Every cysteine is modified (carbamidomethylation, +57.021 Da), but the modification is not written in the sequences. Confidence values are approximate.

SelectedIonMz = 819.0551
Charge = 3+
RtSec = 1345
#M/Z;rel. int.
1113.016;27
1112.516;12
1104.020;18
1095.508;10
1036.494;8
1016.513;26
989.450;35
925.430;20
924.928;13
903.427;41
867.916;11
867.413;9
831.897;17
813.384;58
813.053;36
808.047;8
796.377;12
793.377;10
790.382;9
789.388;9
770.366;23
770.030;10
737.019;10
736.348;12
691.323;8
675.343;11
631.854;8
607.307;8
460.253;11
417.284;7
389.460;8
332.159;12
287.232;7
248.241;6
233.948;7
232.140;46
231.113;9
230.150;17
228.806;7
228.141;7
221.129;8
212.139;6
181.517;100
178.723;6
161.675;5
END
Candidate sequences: {"FTTKEDAATACDKLNNSQIDGR": "99%"}
PTMs: only the fixed ones
Elemental formula: C100H163N31O39S
Error: -0.4 ppm
Explained intensity: 73%
Source protein: Putative nucleic acid binding protein (Nab1, Q8GV23)
Location: 216-237
Stretches of unproven order: T3-K4, T9-A10, C11-K13, S17-Q18, I19-D20, G21-R22
Matched peaks: 232.14: y2; 460.25: y4; 675.34: y6; 789.39: y7; 903.43: y8; 1016.51: y9; 796.38: y14 2+; 831.90: y15 2+; 867.41: y16 2+; 924.93: y17 2+; 989.45: y18 2+; 1104.02: y20 2+; 736.35: y20 3+; 770.03: y21 3+; 607.31: b5; 793.38: b7; 1036.49: b10; 1112.52: b20 2+; 1095.51: y20-NH3 2+; 231.11: b2-H2O; 332.16: b3-H2O; 925.43: b17-H2O 2+; 221.13: a2; 813.05: precursor-H2O 3+; 813.38: precursor-NH3 3+; 212.14: TK-H2O internal; 230.15: TK internal; 770.37: y21 3+ M+1; 867.92: y16 2+ M+1; 1113.02: b20 2+ M+1

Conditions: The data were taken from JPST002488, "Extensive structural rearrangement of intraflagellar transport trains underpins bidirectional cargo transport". Source species: Chlamydomonas reinhardtii. Peptides were produced with trypsin as the protease. The peptides were measured on Orbitrap Eclipse.